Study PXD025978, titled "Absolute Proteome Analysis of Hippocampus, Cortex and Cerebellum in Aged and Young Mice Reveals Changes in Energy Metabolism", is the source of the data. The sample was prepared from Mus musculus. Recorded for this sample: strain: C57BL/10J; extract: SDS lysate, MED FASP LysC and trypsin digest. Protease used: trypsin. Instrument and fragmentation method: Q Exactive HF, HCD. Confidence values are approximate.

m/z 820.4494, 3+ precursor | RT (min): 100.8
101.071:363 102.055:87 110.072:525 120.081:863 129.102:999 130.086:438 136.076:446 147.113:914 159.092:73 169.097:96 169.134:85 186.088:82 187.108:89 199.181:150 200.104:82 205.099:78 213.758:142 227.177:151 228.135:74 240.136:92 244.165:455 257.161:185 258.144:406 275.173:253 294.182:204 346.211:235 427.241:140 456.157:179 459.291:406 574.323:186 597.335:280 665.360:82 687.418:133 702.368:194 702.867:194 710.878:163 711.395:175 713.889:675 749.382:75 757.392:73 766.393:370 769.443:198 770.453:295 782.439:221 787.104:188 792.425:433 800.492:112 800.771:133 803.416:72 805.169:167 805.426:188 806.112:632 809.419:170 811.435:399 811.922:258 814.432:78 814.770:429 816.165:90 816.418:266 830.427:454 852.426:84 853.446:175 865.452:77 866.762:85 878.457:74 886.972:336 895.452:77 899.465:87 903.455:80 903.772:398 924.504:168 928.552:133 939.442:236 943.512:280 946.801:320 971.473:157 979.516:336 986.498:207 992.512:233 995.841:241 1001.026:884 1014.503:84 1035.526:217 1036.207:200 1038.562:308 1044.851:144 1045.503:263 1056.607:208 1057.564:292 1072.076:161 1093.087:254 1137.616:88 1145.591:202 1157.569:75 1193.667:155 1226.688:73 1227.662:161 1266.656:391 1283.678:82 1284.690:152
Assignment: none found
Neutral mass: 2458.326 Da